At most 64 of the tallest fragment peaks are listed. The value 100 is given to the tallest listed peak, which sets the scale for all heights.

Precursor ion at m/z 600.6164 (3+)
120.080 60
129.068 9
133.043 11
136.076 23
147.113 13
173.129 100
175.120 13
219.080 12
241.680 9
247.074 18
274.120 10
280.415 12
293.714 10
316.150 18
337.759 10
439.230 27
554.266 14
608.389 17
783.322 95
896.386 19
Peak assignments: y1 +R at 175.120; y3 +TY at 439.230; y4 +D at 554.266; y7 +GGD at 783.322; b3 +SID at 316.150; a2 at 173.129; int(DM-CO) at 219.080; int(DM) at 247.074; int(LC[Carbamidomethyl]) at 274.120; imm C(cam) at 133.043; imm Y at 136.076
Matches:
  SIDMILC[Carbamidomethyl]AIGGDDTYR (fairly confident)
PTMs: carbamidomethylation on C7
Elemental formula: C75H122N20O27S2
Calculated mass: 1798.8230 Da
Mass error: +2.4 ppm
Matched intensity: 68%
Bond coverage: 5 of 15
Protein match: LD-carboxypeptidase (TPE_1744, S6A0J7)
Order not shown by the fragments: S1-D3, M4-I9, G10-D12, T14-Y15

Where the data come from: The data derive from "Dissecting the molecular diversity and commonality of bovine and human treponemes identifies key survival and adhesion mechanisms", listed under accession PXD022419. Protease used: trypsin. Spectrometer: Q Exactive.